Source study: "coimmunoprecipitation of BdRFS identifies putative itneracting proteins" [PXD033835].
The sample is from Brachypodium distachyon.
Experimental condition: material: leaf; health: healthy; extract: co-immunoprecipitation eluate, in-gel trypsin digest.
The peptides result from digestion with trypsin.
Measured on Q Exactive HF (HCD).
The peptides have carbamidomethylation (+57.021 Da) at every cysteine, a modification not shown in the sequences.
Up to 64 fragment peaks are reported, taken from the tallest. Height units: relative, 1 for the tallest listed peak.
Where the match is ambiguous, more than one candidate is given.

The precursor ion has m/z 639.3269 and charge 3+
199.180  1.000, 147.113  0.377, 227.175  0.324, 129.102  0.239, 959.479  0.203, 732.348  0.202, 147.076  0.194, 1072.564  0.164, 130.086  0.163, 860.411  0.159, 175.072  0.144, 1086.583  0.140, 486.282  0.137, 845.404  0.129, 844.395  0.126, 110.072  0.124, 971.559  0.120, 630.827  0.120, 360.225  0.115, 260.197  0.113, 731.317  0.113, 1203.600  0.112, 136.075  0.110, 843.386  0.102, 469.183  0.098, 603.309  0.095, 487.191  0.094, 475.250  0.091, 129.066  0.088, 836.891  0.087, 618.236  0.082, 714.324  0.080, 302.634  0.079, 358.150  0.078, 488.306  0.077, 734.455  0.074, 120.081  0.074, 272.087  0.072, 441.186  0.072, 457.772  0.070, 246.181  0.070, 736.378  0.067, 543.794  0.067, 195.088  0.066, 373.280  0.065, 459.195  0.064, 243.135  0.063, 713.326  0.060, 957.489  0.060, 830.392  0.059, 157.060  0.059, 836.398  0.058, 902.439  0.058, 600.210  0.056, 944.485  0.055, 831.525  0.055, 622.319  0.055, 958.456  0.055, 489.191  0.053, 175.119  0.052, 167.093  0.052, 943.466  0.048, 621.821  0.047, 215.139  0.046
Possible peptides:
- LLEYGHMLVQEQDNVK 99%
Formula: C84H134N22O27S; Mass error: +4.1 ppm; Share of listed intensity explained: 61%; Bond coverage: 11 of 15; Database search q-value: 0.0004; Protein's organism: Brachypodium distachyon; Stretches of unproven order: E3-H6
Ion assignments: 199.180 (a2), 147.113 (y1), 227.175 (b2), 129.102 (y1-H2O), 959.479 (y8), 732.348 (y6), 1072.564 (y9), 130.086 (y1-NH3), 860.411 (y7), 845.404 (y14++), 844.395 (b7), 110.072 (immonium H), 360.225 (y3), 1203.600 (y10), 136.075 (immonium Y), 843.386 (y7-NH3), 603.309 (y5), 487.191 (internal-EYGH), 475.250 (y4), 836.891 (y14-NH3++), 358.150 (internal-YGH), 246.181 (y2), 195.088 (internal-GH), 243.135 (internal-LE), 957.489 (b8), 836.398 (y14-H2O++), 489.191 (internal-YGHM), 167.093 (internal-GH-CO), 215.139 (internal-LE-CO)